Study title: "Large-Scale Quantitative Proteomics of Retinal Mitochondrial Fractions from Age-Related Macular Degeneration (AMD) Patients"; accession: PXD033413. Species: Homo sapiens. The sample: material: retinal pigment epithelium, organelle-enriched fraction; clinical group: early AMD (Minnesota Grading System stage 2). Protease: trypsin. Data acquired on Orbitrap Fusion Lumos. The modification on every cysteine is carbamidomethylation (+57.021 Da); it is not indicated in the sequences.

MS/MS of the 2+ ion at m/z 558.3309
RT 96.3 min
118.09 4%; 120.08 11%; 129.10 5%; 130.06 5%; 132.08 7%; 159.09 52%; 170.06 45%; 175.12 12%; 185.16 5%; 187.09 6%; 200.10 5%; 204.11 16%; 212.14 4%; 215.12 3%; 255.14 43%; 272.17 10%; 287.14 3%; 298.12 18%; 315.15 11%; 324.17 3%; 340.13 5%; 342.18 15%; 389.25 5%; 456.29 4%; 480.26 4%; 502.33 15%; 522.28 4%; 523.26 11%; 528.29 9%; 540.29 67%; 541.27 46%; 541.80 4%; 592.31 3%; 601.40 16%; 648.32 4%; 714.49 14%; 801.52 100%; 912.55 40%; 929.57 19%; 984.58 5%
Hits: {"WQSLVLTIR": "firm"}
Modifications: none | Theoretical neutral mass: 1114.6499 Da | Precursor error: -2.4 ppm | Intensity explained: 47% | Cleavages seen: 7 of 8 | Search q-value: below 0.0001 | Taxon: Homo sapiens
Peak labels:
  159.09 imm W
  175.12 y_1
  298.12 b_2-NH3
  315.15 b_2
  389.25 y_3
  456.29 y_8-H2O++
  502.33 y_4
  601.40 y_5
  714.49 y_6
  801.52 y_7
  912.55 y_8-NH3
  929.57 y_8